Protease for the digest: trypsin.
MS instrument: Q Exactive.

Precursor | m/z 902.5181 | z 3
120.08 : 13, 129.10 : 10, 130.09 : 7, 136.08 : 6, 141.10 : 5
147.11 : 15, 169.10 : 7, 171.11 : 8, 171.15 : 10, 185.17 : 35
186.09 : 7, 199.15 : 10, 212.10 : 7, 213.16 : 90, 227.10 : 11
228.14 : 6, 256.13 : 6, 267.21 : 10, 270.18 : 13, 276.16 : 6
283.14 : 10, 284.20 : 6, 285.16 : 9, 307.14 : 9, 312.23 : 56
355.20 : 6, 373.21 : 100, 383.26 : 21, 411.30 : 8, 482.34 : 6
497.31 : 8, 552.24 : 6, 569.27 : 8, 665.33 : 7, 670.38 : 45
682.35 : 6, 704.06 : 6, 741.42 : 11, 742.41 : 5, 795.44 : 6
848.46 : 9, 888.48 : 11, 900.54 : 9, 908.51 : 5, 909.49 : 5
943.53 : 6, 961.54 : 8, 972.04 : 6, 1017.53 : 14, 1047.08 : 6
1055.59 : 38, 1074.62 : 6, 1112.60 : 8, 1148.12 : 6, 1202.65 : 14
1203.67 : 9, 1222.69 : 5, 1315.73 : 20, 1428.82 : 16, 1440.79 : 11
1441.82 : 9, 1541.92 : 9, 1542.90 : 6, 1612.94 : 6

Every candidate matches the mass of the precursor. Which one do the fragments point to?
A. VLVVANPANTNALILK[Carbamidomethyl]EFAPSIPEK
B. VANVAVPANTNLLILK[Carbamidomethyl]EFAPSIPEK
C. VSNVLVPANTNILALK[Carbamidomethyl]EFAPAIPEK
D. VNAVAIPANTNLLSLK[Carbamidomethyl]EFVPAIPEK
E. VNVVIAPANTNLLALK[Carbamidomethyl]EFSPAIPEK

A
Totals of matched b and y ions: 19 for A, 13 for B, 4 for C, 4 for D and 10 for E.

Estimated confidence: highly likely, 90%
Annotated peaks:
373.21 y(3)
213.16 b(2)
312.23 b(3)
670.38 y(6)
1055.59 y(19)++
185.17 a(2)
1315.73 y(11)
1428.82 y(12)
147.11 y(1)
1202.65 y(10)
1017.53 y(9)
270.18 internal VVA
120.08 immonium F
227.10 internal PE
741.42 y(7)
888.48 y(8)
283.14 internal ANP
199.15 internal VV
129.10 y(1)-H2O
171.15 internal VV-CO
285.16 internal VAN
1541.92 y(13)
900.54 b(17)-H2O++
171.11 internal VA
411.30 b(4)
961.54 b(10)-H2O
1112.60 y(20)++
569.27 internal PANTNA
186.09 internal AN
212.10 internal NP
130.09 y(1)-NH3
169.10 internal PA
482.34 b(5)
1047.08 y(19)-NH3++
1148.12 y(21)++
256.13 internal APS
1612.94 y(14)
355.20 y(3)-H2O
276.16 y(2)
141.10 internal PA-CO